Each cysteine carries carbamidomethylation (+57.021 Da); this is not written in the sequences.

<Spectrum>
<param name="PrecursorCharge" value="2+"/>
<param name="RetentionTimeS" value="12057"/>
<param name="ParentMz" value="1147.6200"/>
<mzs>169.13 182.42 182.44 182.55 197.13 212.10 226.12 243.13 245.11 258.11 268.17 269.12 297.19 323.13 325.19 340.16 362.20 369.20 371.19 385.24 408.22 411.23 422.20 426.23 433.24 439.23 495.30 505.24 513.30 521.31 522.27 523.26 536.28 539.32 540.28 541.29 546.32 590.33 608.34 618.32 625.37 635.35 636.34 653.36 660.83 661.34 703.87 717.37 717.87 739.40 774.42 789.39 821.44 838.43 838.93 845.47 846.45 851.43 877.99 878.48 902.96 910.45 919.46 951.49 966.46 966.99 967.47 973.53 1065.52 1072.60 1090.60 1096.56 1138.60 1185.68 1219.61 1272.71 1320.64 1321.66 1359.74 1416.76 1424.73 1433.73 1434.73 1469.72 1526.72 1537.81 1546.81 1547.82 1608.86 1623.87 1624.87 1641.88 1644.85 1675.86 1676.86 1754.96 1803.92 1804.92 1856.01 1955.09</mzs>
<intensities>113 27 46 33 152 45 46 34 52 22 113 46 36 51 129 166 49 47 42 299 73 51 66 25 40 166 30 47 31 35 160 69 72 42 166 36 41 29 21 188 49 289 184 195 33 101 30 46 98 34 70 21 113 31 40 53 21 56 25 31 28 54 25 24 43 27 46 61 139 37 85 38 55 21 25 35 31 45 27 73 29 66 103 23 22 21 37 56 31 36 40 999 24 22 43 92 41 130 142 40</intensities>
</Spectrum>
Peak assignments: 362.20 y4; 433.24 y5; 546.32 y6; 661.34 y7; 845.47 y9; 973.53 y10; 1072.60 y11; 1185.68 y12; 1272.71 y13; 1359.74 y14; 1416.76 y15; 1641.88 y17; 821.44 y17²⁺; 1754.96 y18; 877.99 y18²⁺; 1856.01 y19; 1955.09 y20; 1090.60 y23²⁺; 212.10 b2; 269.12 b3; 340.16 b4; 439.23 b5; 540.28 b6; 653.36 b7; 1623.87 y17-H2O; 1624.87 y17-NH3; 323.13 b4-NH3; 422.20 b5-NH3; 522.27 b6-H2O; 523.26 b6-NH3; 635.35 b7-H2O; 636.34 b7-NH3; 411.23 a5; 625.37 a7; 226.12 internal PQ; 325.19 internal PGAV; 385.24 internal AVTL; 426.23 internal PGAVT; 539.32 internal PGAVTL; 878.48 y18²⁺ iso1
Hits:
* NPGAVTLPQGSSLVQAIDLAGGTK, 99%
Modifications: none
Calculated mass: 2293.2278 Da
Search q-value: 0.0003
Precursor neutral mass: 2293.225 Da
Order not shown by the fragments: P8-Q9, A16-I17, G21-K24

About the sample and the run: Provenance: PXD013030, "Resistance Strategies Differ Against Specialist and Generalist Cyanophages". Experimental condition: organism: Synechococcus; treatment: cyanophage infection. Enzyme: trypsin. Instrument = Q Exactive; fragmentation = HCD.